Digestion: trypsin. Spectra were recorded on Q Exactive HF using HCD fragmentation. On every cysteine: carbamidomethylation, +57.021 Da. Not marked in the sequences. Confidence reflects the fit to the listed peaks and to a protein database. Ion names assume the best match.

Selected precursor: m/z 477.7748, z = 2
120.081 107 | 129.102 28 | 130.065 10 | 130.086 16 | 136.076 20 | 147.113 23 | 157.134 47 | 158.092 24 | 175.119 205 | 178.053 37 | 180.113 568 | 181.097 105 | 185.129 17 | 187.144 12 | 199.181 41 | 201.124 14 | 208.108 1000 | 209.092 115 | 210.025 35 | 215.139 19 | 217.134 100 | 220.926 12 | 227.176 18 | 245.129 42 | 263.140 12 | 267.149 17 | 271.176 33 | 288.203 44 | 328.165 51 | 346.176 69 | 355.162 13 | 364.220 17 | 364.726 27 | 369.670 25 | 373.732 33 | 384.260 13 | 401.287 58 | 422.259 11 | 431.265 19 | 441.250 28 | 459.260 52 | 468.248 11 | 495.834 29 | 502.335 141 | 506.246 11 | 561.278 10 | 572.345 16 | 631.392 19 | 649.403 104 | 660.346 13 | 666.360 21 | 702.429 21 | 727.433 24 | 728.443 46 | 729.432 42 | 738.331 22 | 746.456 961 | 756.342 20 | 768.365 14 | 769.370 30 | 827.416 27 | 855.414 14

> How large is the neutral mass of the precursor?
That works out to 953.535 Da: (m/z − 1.00728) × 2.

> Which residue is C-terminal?
Arginine [R].

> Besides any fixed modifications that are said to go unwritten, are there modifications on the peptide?
Yes. Mods: cyclisation to pyroglutamate on the N-terminus.

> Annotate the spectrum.
m/z 175.119: y1
m/z 288.203: y2
m/z 401.287: y3
m/z 502.335: y4
m/z 649.403: y5
m/z 746.456: y6
m/z 373.732: y6++
m/z 422.259: y7++
m/z 209.092: b2
m/z 158.092: y1-NH3
m/z 271.176: y2-NH3
m/z 384.260: y3-NH3
m/z 631.392: y5-H2O
m/z 728.443: y6-H2O
m/z 729.432: y6-NH3
m/z 364.726: y6-H2O++
m/z 181.097: a2
m/z 187.144: int. TL-CO
m/z 199.181: int. LI-CO
m/z 215.139: int. TL
m/z 217.134: int. PF-CO
m/z 227.176: int. LI
m/z 245.129: int. PF
m/z 328.165: int. PFT-H2O
m/z 346.176: int. PFT
m/z 459.260: int. PFTL
m/z 572.345: int. PFTLI
m/z 120.081: immonium F

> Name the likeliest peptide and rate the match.
[Gln->pyro-Glu]-QPPFTLIR (prob. 0.99)

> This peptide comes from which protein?
NACHT, LRR and PYD domains-containing protein 5 (NLRP5, P59047), residues 385 to 392.

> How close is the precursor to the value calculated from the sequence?
Taking 477.7740 as the calculated m/z, the error equals +1.7 ppm.

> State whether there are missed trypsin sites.
Zero.